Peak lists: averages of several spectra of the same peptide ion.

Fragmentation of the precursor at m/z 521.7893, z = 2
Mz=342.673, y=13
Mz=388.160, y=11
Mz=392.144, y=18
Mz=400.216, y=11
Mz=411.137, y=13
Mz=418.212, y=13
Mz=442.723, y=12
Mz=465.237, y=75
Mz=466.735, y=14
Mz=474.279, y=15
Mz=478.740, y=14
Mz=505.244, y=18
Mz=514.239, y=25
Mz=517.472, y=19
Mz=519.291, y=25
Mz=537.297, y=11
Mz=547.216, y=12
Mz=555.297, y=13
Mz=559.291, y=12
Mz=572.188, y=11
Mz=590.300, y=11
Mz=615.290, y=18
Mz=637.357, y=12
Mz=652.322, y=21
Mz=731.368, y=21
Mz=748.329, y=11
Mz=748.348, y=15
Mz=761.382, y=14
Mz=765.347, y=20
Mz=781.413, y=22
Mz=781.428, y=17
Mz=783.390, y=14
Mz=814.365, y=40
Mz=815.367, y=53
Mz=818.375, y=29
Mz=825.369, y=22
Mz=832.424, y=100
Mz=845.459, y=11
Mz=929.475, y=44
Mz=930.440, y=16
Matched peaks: y4 519.291, y6 +QN 761.382, y7 +A 832.424, y8 +P 929.475, y8^2 465.237, b6 637.357
Peptide matches: {"IPAQNLQMK": "confident"}
Mods: none | Molecular formula: C45H79N13O13S | Monoisotopic mass: 1041.5641 Da | Intensity explained: 31% | Backbone bonds with an ion: 5 of 8 | Stretches of unproven order: Q4-N5, Q7-K9

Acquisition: The specimen is from Zea mays. Fragmentation | CID.